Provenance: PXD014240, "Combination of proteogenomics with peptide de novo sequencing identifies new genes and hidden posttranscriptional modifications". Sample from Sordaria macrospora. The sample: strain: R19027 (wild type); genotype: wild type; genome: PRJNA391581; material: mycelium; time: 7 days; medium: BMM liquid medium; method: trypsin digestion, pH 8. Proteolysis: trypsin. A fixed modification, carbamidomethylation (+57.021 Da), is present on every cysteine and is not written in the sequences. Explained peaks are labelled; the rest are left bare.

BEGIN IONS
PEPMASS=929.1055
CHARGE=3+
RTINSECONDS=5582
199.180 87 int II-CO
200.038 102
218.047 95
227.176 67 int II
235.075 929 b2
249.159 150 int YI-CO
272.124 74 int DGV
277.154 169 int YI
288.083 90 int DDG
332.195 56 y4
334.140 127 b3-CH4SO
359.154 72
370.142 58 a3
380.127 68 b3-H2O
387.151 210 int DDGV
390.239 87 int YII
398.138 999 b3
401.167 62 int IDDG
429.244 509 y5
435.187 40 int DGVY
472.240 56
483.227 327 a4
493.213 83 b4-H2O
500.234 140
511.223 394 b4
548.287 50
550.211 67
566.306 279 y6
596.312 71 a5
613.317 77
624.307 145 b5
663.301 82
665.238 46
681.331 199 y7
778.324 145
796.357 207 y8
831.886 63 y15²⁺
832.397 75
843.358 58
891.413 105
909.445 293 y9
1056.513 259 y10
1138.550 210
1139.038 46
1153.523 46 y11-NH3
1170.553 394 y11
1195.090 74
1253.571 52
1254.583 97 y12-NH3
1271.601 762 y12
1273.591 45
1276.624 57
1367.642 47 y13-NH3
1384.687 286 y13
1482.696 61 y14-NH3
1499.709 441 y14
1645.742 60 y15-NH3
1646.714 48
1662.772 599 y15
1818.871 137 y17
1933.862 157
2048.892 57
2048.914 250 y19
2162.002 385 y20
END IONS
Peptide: SM(ox)YIIIDDGVYDITNFLDDHPGGAK
Certainty: confident
Molecular formula: C124H185N29O42S; Bond coverage: 18 of 24; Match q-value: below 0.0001; Source protein: Cytochrome b5 heme-binding domain-containing protein (SMACR_03116, A0A8S8ZXZ2); Species: Sordaria macrospora; Measured neutral mass: 2784.295 Da